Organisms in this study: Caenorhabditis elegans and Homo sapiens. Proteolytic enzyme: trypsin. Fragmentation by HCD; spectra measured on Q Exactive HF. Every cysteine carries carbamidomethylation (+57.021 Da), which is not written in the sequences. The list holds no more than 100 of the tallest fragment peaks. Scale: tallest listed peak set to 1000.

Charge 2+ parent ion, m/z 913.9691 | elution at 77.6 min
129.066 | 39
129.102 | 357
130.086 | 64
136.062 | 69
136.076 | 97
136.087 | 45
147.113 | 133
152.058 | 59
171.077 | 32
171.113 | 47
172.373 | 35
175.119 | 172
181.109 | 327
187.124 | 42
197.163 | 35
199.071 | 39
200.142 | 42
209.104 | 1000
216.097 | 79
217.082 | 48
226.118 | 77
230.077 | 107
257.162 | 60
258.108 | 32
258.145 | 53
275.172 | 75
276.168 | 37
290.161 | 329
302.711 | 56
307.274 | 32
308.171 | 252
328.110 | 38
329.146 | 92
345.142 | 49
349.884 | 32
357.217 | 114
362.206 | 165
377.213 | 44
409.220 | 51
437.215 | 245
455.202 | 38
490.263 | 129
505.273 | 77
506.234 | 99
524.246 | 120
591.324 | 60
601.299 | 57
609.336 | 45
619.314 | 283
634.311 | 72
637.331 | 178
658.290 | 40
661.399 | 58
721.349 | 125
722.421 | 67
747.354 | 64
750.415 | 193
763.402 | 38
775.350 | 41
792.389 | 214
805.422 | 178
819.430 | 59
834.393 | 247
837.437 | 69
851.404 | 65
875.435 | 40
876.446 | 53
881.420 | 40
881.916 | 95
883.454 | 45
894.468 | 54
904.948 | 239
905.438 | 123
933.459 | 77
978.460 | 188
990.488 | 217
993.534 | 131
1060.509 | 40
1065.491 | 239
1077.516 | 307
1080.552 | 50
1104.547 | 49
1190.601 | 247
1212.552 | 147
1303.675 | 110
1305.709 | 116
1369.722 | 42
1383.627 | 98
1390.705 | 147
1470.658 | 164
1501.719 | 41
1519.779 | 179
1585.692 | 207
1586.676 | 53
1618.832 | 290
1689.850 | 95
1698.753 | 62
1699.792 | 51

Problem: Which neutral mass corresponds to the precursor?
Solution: Neutral mass: 1825.924 Da; formula: (m/z − 1.00728) × 2.

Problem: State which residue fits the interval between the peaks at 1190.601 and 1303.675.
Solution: gap=113.074; residue=leucine or isoleucine (L/I); residue mass=113.084

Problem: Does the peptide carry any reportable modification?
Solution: No.

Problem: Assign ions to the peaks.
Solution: 147.113 -> y1+, 275.172 -> y2+, 362.206 -> y3+, 490.263 -> y4+, 619.314 -> y5+, 747.354 -> y6+, 834.393 -> y7+, 933.459 -> y8+, 990.488 -> y9+, 1077.516 -> y10+, 1190.601 -> y11+, 1303.675 -> y12+, 1390.705 -> y13+, 1519.779 -> y14+, 1618.832 -> y15+, 1689.850 -> y16+, 209.104 -> b2+, 308.171 -> b3+, 437.215 -> b4+, 524.246 -> b5+, 637.331 -> b6+, 750.415 -> b7+, 837.437 -> b8+, 894.468 -> b9+, 993.534 -> b10+, 1080.552 -> b11+, 129.102 -> y1-H2O+, 130.086 -> y1-NH3+, 257.162 -> y2-H2O+, 258.145 -> y2-NH3+, 601.299 -> y5-H2O+, 290.161 -> b3-H2O+, 506.234 -> b5-H2O+, 819.430 -> b8-H2O+, 876.446 -> b9-H2O+, 181.109 -> a2+, 409.220 -> a4+, 609.336 -> a6+, 722.421 -> a7+, 904.948 -> p-H2O++, 905.438 -> p-NH3++, 171.113 -> internal-AV, 199.071 -> internal-ES-H2O, 216.097 -> internal-SQ, 217.082 -> internal-ES, 258.108 -> internal-QE, 345.142 -> internal-SQE

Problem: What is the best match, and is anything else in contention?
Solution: HAVESLLSGVSQEQSQK, probability 99%

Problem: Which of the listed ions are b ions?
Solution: b2, b3, b4, b5, b6, b7, b8, b9, b10 and b11.

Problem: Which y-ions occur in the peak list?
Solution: y1, y2, y3, y4, y5, y6, y7, y8, y9, y10, y11, y12, y13, y14, y15 and y16.